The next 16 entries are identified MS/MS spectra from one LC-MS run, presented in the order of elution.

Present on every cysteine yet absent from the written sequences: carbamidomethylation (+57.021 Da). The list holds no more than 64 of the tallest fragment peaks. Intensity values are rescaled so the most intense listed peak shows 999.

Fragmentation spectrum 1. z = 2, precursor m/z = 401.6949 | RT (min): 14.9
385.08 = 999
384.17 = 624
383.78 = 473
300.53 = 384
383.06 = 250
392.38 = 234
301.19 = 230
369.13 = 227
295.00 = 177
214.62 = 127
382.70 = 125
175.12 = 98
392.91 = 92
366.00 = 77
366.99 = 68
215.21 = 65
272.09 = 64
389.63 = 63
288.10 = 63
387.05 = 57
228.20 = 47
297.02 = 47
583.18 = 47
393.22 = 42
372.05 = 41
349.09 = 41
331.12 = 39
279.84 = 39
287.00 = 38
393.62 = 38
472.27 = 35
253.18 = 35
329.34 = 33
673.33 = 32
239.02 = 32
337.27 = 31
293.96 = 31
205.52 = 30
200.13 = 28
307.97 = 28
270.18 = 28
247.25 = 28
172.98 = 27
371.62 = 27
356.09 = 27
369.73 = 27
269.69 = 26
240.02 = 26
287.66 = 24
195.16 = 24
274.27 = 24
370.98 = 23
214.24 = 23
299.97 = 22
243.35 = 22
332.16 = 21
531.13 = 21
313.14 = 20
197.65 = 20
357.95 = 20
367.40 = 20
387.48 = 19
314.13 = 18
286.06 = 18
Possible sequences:
1) RDGSDPR (probable, 90%)
Molecular formula: C30H51N13O13; Precursor error: +2.9 ppm; Share of listed intensity explained: 12%; Backbone bonds with an ion: 2 of 6; Measured neutral mass: 801.375 Da
Fragment ions:
- y1, 175.12
- a3, 301.19
- y3-H2O, 369.13
- y3, 387.05
- p-H2O(2+), 392.91

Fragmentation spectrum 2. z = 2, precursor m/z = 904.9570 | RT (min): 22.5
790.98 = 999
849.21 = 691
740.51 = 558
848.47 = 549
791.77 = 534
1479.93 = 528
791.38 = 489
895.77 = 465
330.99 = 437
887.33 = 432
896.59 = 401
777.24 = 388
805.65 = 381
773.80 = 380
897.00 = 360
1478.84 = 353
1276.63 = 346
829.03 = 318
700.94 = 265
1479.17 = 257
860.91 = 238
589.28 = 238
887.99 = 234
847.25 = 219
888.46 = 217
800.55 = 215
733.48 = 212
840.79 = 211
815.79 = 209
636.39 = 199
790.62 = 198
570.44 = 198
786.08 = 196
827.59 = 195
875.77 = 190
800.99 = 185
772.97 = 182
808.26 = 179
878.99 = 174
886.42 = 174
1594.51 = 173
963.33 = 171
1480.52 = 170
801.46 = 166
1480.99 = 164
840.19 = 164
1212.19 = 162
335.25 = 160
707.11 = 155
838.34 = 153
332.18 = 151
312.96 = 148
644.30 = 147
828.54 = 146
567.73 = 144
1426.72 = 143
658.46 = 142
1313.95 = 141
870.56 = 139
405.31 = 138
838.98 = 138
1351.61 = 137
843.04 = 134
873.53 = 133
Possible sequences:
1) AQGYLSSKKEEEKPSQ (probable, 90%)
Molecular formula: C77H125N21O29; Precursor error: +2.3 ppm; Share of listed intensity explained: 14%; Backbone bonds with an ion: 4 of 15; Measured neutral mass: 1807.899 Da
Fragment ions:
- y3, 330.99
- y13(2+), 777.24
- y14(2+), 805.65
- p-H2O(2+), 895.77
- y11, 1276.63
- b13, 1478.84

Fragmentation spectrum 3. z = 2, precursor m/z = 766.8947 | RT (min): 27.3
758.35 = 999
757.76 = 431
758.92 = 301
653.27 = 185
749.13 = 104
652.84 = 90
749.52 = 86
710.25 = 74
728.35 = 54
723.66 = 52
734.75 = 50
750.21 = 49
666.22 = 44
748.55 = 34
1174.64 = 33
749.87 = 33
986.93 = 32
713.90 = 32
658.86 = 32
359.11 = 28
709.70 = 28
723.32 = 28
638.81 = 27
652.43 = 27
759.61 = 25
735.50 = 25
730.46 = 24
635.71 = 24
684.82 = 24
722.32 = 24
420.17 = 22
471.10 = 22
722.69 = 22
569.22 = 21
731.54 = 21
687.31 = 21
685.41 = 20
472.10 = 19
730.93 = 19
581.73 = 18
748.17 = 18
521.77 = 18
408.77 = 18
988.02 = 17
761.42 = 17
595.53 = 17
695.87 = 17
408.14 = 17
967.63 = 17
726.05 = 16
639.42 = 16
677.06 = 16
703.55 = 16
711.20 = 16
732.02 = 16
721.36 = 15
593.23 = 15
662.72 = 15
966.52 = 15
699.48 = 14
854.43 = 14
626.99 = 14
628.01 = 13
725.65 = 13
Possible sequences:
1) QQNPVHTQQLPDK (confident, 98%)
Molecular formula: C65H105N21O22; Precursor error: +0.4 ppm; Share of listed intensity explained: 35%; Backbone bonds with an ion: 3 of 12; Measured neutral mass: 1531.775 Da
Fragment ions:
- y3, 359.11
- y11(2+), 638.81
- b6-NH3, 687.31
- y6-H2O, 710.25
- y6-H2O iso1, 711.20
- y6, 728.35
- p-H2O(2+), 758.35
- b10, 1174.64

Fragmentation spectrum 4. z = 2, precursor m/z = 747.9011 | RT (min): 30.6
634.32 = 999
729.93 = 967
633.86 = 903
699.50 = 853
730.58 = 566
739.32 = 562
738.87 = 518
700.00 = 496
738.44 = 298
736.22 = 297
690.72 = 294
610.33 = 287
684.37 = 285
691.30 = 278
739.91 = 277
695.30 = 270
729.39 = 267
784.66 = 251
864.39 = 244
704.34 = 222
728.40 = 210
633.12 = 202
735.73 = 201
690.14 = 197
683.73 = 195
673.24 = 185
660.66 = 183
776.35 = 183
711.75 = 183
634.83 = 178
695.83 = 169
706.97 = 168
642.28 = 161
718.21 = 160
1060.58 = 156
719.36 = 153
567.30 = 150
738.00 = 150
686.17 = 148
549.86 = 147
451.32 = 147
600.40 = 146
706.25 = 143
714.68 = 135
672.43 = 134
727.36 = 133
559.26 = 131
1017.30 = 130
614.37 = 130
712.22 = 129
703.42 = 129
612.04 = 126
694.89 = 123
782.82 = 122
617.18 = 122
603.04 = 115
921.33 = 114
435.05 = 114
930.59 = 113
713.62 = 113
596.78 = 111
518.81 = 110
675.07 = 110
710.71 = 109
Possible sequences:
1) VKSTSKDAQDLFR (probable, 90%)
Molecular formula: C64H107N19O22; Precursor error: +2.6 ppm; Share of listed intensity explained: 16%; Backbone bonds with an ion: 3 of 12; Measured neutral mass: 1493.788 Da
Fragment ions:
- b6-NH3, 614.37
- y11(2+), 634.32
- b7-H2O, 728.40
- b7-NH3, 729.39
- p-H2O(2+), 739.32
- y7, 864.39
- b10, 1060.58

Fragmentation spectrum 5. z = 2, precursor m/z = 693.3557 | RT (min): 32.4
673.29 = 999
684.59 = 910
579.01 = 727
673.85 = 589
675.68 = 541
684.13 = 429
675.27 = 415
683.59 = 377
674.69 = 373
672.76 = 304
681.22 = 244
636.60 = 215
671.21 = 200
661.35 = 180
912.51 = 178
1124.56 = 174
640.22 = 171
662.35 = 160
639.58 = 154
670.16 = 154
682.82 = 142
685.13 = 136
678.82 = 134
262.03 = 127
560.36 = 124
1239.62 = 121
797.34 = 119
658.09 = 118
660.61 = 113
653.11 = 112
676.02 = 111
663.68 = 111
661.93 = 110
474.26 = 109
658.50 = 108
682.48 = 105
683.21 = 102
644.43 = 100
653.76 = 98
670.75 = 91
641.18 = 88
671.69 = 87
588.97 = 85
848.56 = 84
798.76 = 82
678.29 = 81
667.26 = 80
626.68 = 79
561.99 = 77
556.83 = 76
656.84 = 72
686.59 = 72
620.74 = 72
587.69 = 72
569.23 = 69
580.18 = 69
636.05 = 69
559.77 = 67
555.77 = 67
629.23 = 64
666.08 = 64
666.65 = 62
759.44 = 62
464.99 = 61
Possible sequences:
1) SGNRAPVDDVIDK (probable, 90%)
Molecular formula: C57H96N18O22; Precursor error: +1.6 ppm; Share of listed intensity explained: 16%; Backbone bonds with an ion: 5 of 12; Measured neutral mass: 1384.697 Da
Fragment ions:
- y2, 262.03
- y4, 474.26
- b7, 682.48
- p-H2O(2+), 684.59
- b8, 797.34
- b9, 912.51
- b11, 1124.56
- b12, 1239.62

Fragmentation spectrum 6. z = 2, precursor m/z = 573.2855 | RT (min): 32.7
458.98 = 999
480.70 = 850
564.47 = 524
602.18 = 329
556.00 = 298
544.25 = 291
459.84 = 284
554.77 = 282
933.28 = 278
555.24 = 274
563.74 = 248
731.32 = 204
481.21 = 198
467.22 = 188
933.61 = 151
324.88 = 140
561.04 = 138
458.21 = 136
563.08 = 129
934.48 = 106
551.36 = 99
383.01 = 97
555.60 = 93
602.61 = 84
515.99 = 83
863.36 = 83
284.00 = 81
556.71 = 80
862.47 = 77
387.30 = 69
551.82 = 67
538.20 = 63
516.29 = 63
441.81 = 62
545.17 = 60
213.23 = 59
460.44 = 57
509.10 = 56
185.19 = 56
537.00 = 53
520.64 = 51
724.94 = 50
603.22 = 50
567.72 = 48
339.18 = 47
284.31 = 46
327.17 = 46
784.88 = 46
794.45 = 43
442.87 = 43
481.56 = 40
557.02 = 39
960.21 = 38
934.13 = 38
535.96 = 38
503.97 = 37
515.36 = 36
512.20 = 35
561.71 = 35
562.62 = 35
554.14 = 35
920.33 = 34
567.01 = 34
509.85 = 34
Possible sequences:
1) VIAMEPSNER (probable, 90%)
Molecular formula: C47H80N14O17S; Precursor error: +1.6 ppm; Share of listed intensity explained: 27%; Backbone bonds with an ion: 4 of 9; Measured neutral mass: 1144.556 Da
Fragment ions:
- a2, 185.19
- b2, 213.23
- b3, 284.00
- a4, 387.30
- y8(2+), 467.22
- a5, 516.29
- b5, 544.25
- b5 iso1, 545.17
- p-H2O(2+), 564.47
- y5, 602.18
- y6, 731.32
- y7, 862.47
- y8, 933.28

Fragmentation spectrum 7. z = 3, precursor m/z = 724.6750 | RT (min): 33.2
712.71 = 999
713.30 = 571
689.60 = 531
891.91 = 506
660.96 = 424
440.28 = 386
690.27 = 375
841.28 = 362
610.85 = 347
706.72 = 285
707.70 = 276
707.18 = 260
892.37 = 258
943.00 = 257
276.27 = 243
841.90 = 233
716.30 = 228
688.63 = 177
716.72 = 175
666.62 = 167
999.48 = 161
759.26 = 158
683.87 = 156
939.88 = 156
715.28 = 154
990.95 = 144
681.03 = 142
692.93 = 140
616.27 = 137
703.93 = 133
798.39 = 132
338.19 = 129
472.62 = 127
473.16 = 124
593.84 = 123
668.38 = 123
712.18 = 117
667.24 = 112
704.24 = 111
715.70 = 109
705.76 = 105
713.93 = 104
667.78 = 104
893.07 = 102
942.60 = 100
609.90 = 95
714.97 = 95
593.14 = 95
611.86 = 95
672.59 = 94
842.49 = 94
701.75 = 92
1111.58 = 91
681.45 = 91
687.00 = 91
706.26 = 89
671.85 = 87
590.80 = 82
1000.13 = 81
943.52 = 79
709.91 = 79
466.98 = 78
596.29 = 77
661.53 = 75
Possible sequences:
1) SSNTTSYAEESAPSQIKDTR (confident, 99%)
Molecular formula: C88H142N26O38; Precursor error: +2.5 ppm; Share of listed intensity explained: 20%; Backbone bonds with an ion: 8 of 19; Measured neutral mass: 2171.003 Da
Fragment ions:
- y2, 276.27
- b5-H2O or y8(2+), 473.16
- y11(2+), 616.27
- y12(2+), 681.03
- b14(2+), 706.72
- y13(2+), 716.30
- y14(2+), 798.39
- y15(2+), 841.28
- y16(2+) or b17(2+), 891.91
- y17(2+), 942.60
- y18(2+) or b19(2+), 999.48

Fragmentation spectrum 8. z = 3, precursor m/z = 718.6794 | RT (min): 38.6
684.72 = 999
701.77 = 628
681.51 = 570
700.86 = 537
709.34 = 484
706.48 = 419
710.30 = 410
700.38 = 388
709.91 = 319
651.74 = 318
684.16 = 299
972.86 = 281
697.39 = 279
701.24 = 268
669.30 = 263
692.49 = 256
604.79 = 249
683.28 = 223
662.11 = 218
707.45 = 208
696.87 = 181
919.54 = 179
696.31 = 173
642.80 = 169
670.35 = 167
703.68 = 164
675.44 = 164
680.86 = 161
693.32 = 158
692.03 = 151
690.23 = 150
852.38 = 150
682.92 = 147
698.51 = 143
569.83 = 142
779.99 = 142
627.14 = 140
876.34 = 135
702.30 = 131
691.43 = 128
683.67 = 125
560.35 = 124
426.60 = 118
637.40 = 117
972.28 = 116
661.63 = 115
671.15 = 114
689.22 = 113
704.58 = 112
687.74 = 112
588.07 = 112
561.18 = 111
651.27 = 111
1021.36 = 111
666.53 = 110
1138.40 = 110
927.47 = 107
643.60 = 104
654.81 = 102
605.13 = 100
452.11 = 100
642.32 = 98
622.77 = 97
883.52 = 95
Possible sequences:
1) LPSYRGDNINGDAFDEKSR (probable, 90%)
Molecular formula: C91H140N28O33; Precursor error: +1.2 ppm; Share of listed intensity explained: 7%; Backbone bonds with an ion: 3 of 18; Measured neutral mass: 2153.016 Da
Fragment ions:
- y10(2+), 569.83
- b12(2+), 651.74
- y12(2+), 683.28
- y7, 852.38
- y10, 1138.40

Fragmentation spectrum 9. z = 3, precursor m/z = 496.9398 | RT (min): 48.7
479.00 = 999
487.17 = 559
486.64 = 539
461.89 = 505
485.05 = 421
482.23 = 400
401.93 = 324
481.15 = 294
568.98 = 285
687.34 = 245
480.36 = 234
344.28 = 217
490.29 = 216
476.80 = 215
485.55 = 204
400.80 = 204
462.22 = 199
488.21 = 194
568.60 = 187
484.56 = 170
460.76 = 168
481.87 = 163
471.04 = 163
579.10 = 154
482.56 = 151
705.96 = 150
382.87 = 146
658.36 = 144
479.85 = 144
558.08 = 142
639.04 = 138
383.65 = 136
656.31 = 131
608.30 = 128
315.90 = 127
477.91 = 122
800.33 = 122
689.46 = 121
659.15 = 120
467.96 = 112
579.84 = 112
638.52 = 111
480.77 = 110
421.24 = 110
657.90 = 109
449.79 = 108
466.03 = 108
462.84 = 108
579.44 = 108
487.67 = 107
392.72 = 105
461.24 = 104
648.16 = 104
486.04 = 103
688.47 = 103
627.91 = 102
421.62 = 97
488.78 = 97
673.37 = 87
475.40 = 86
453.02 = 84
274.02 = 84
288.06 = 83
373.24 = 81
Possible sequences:
1) SSTVNSLIGEQVVR (probable, 90%)
Molecular formula: C62H109N19O23; Precursor error: +2.1 ppm; Share of listed intensity explained: 12%; Backbone bonds with an ion: 4 of 13; Measured neutral mass: 1487.798 Da
Fragment ions:
- y3, 373.24
- y7(2+), 400.80
- b8(2+), 401.93
- b12(2+), 608.30
- y12(2+) or b13(2+), 657.90
- y6, 687.34
- y6 iso1, 688.47
- b7, 689.46
- y7, 800.33

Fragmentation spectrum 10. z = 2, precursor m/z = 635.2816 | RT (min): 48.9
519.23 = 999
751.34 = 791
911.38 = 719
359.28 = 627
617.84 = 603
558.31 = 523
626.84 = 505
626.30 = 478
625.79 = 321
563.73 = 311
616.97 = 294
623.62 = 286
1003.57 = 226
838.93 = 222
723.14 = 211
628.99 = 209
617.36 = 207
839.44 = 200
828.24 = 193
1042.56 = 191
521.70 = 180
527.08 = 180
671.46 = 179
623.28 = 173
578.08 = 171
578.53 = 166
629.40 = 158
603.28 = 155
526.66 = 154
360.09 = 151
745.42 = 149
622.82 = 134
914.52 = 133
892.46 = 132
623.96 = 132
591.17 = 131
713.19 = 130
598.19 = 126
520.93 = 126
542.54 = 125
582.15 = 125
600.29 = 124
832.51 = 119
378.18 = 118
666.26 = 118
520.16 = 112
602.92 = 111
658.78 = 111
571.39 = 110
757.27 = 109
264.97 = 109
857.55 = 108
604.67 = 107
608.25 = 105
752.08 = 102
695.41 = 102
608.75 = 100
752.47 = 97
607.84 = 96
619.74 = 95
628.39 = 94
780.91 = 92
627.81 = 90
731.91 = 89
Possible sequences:
1) GCCFLLCPSR (confident, 99%)
Molecular formula: C52H84N16O15S3; Precursor error: +1.8 ppm; Share of listed intensity explained: 30%; Backbone bonds with an ion: 4 of 9; Measured neutral mass: 1268.549 Da
Fragment ions:
- y3, 359.28
- b3, 378.18
- y4, 519.23
- y4 iso1, 520.16
- p-H2O(2+), 626.30
- y6, 745.42
- b6, 751.34
- y7, 892.46
- b7, 911.38

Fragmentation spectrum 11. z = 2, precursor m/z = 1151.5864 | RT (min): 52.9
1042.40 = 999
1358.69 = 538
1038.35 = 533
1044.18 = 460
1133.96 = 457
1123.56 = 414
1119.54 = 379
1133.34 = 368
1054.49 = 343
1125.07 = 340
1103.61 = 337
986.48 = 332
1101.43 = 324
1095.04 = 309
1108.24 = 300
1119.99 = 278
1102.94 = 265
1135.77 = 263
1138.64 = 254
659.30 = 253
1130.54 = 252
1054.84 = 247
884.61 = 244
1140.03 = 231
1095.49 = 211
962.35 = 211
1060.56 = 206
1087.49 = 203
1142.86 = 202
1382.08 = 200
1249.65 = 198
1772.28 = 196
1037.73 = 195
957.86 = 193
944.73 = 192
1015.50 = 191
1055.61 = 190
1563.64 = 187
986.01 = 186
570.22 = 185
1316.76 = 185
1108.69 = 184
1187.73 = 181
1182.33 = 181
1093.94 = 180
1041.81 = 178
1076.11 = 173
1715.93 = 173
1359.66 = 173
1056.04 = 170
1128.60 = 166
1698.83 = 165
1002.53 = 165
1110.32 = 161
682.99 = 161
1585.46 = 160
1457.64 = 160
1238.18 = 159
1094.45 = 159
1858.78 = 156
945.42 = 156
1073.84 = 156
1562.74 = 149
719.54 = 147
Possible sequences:
1) KFALSGIGAVGCSPNALAGSPDGR (probable, 90%)
Molecular formula: C98H160N30O32S; Precursor error: +2.0 ppm; Share of listed intensity explained: 15%; Backbone bonds with an ion: 6 of 23; Measured neutral mass: 2301.158 Da
Fragment ions:
- y6-H2O, 570.22
- y7, 659.30
- b10, 944.73
- y11, 1054.49
- y23(2+), 1087.49
- p-H2O(2+), 1142.86
- y14, 1358.69
- y14 iso1, 1359.66
- y15, 1457.64
- y18, 1698.83

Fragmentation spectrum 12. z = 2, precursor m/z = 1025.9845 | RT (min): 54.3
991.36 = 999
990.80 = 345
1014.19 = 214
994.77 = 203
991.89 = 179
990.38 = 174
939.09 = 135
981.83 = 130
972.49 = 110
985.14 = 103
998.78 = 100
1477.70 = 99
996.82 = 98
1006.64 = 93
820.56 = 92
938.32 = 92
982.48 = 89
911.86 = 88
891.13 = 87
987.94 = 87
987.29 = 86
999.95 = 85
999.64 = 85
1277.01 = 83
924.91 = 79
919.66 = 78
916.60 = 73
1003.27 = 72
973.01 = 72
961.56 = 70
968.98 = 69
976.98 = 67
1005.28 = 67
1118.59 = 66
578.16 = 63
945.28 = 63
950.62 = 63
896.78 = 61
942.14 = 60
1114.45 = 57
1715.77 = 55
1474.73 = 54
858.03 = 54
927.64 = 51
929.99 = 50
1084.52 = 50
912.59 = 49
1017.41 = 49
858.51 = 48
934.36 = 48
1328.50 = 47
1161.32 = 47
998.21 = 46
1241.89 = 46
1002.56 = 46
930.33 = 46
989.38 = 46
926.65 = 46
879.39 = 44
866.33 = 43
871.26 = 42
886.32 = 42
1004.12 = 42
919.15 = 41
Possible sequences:
1) SAIESSGGDENLALEKLCSA (probable, 90%)
Molecular formula: C83H139N23O35S; Precursor error: +1.0 ppm; Share of listed intensity explained: 5%; Backbone bonds with an ion: 4 of 19; Measured neutral mass: 2049.954 Da
Fragment ions:
- y5, 578.16
- y7, 820.56
- y19(2+), 982.48
- y10, 1118.59

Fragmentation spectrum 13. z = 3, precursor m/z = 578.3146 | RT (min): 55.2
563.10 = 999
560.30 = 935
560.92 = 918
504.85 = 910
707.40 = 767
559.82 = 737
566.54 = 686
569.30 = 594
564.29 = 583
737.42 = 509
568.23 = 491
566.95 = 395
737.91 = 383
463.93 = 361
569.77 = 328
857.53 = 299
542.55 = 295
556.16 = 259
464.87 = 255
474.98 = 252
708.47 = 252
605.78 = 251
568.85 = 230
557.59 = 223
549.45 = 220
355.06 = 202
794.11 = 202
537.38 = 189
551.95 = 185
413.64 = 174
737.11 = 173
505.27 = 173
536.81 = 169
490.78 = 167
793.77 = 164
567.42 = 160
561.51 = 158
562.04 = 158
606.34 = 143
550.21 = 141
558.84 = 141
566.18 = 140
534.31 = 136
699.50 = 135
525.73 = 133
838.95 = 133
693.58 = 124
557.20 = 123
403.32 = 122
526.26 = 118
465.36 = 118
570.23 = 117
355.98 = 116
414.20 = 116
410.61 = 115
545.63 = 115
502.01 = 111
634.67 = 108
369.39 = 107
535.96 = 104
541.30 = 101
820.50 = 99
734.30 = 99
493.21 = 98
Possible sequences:
1) IQLGQGSAASITTNMLK (probable, 90%)
Molecular formula: C73H129N21O25S; Precursor error: +1.8 ppm; Share of listed intensity explained: 16%; Backbone bonds with an ion: 7 of 16; Measured neutral mass: 1731.922 Da
Fragment ions:
- y4, 505.27
- y11(2+), 569.30
- y5, 606.34
- y6, 707.40
- y6 iso1, 708.47
- b15(2+), 737.42
- b16(2+), 794.11
- y7, 820.50

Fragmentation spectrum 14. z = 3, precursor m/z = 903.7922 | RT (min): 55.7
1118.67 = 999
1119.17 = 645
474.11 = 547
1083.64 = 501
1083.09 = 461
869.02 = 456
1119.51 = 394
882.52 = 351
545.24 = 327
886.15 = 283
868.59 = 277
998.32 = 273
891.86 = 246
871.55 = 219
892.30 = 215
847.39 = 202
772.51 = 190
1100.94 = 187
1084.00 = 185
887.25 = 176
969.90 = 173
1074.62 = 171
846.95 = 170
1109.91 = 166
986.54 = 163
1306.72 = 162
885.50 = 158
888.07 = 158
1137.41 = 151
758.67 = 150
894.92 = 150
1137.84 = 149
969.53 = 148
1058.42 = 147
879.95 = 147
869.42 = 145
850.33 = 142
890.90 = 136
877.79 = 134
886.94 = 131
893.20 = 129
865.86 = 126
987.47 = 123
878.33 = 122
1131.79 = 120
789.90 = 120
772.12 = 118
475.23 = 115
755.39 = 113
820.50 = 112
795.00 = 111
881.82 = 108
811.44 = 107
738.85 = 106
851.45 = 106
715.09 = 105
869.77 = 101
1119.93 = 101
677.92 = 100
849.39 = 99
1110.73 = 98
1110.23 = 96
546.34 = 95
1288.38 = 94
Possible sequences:
1) NSSLRPTNGYAFISTSQIGGLAPDSR (probable, 90%)
Molecular formula: C116H185N35O40; Precursor error: +1.1 ppm; Share of listed intensity explained: 28%; Backbone bonds with an ion: 6 of 25; Measured neutral mass: 2708.355 Da
Fragment ions:
- y4, 474.11
- y4 iso1, 475.23
- y5, 545.24
- y5 iso1, 546.34
- y8, 772.51
- y9, 885.50
- y17(2+), 892.30
- b18(2+), 969.90
- b19(2+), 998.32
- b21(2+), 1083.09
- b22(2+), 1118.67

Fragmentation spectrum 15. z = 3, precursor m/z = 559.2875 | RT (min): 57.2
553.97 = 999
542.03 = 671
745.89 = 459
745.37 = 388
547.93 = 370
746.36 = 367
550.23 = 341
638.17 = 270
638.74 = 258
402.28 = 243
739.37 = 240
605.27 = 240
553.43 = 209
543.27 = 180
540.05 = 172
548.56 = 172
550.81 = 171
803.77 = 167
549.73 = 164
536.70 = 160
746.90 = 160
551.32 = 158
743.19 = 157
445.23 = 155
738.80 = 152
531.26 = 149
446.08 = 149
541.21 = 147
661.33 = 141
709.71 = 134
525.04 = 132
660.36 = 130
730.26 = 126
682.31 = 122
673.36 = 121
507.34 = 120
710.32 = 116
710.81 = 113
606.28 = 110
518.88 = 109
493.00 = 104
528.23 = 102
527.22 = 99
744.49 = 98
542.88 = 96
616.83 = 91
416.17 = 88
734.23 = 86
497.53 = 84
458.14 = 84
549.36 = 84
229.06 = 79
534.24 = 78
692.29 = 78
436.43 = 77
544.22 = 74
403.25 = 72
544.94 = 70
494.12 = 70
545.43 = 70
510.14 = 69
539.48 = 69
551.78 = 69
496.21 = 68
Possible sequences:
1) ADAGEEGLKLSPWFR (confident, 99%)
Molecular formula: C76H114N20O23; Precursor error: +2.4 ppm; Share of listed intensity explained: 13%; Backbone bonds with an ion: 5 of 14; Measured neutral mass: 1674.841 Da
Fragment ions:
- b9(2+), 436.43
- b10(2+), 493.00
- p-H2O(3+), 553.43
- y4, 605.27
- y4 iso1, 606.28
- y10(2+), 616.83
- y5, 692.29
- y13(2+), 745.89

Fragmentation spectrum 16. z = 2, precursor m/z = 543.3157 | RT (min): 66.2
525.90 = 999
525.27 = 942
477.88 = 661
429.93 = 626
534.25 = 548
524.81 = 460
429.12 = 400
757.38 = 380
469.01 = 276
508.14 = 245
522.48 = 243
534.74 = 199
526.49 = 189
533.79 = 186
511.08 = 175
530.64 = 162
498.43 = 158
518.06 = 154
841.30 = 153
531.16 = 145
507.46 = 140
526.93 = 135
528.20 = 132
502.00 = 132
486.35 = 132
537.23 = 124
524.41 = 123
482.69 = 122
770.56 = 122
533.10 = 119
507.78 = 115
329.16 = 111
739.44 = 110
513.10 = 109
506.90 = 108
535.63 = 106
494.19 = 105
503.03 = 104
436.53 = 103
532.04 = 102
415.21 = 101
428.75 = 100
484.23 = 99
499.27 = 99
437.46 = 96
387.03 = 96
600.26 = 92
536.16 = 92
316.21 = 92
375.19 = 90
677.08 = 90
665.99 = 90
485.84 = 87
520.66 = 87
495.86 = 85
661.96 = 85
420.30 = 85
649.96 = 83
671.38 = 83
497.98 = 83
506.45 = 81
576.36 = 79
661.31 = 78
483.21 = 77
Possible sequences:
1) SLQPSSAVALL (probable, 90%)
Molecular formula: C48H84N12O16; Precursor error: +3.7 ppm; Share of listed intensity explained: 15%; Backbone bonds with an ion: 6 of 10; Measured neutral mass: 1084.617 Da
Fragment ions:
- y3, 316.21
- b3, 329.16
- y4, 415.21
- y5, 486.35
- b5, 513.10
- p-H2O(2+), 534.25
- b6, 600.26
- b7, 671.38
- y8, 757.38
- b9, 841.30

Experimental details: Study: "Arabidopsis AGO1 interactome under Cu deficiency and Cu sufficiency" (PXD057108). The sample was taken from Arabidopsis thaliana. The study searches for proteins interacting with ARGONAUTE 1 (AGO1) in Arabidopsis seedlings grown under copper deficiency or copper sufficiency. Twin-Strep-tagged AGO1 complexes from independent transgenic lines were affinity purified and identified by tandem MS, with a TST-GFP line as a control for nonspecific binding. Seedlings grown 12 days on Cu-sufficient or Cu-deficient plates; TST-AGO1 complexes purified on Strep-Tactin XT; short SDS-PAGE, in-gel trypsin digestion, C18 desalting; nanoLC C18 60 min gradient, Orbitrap Fusion positive DDA Top50 with CID ion-trap MS/MS. Experimental condition: strain: Col-0; material: seedlings; time: 12 days growth; extract: Strep-Tactin affinity purification of TST-AGO1 complexes. Enzyme used for proteolysis: trypsin. Instrument: Orbitrap Fusion, CID. Fragment masses are of low resolution, good to about 0.5 m/z.